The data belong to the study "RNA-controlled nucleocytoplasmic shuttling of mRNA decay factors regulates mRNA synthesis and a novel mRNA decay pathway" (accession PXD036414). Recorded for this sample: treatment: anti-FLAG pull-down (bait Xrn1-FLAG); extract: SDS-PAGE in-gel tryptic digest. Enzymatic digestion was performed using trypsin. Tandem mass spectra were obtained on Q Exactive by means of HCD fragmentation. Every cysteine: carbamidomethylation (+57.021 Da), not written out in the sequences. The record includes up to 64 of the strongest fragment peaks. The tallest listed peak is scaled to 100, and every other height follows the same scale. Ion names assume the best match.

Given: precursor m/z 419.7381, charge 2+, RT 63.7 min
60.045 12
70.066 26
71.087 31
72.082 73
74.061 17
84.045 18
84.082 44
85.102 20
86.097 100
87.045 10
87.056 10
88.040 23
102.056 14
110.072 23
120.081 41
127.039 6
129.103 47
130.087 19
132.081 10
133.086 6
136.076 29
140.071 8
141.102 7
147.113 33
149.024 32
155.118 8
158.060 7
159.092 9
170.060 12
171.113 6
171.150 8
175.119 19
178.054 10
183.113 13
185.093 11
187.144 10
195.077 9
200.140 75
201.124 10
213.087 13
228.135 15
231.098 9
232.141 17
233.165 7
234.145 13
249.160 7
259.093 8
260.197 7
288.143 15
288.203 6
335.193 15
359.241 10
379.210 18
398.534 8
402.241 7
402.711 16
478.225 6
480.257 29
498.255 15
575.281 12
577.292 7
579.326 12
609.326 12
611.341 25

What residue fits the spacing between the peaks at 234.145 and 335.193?
The residue mass of threonine (T) is 101.048, which matches the gap of 101.048.

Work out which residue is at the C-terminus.
Lysine, i.e. K.

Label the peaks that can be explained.
Imm-S (60.045), Imm-T (74.061), Imm-K-NH3 (84.082), Imm-L/I (86.097), a1 (87.056), y1-H2O (129.103), y1-NH3 (130.087), Imm-Y (136.076), y1 (147.113), a2 (200.140), b2 (228.135), y2 (234.145), y3 (335.193), y4 (498.255), y5 (611.341)

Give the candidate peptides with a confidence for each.
NILYTSK
Probability correct: 0.98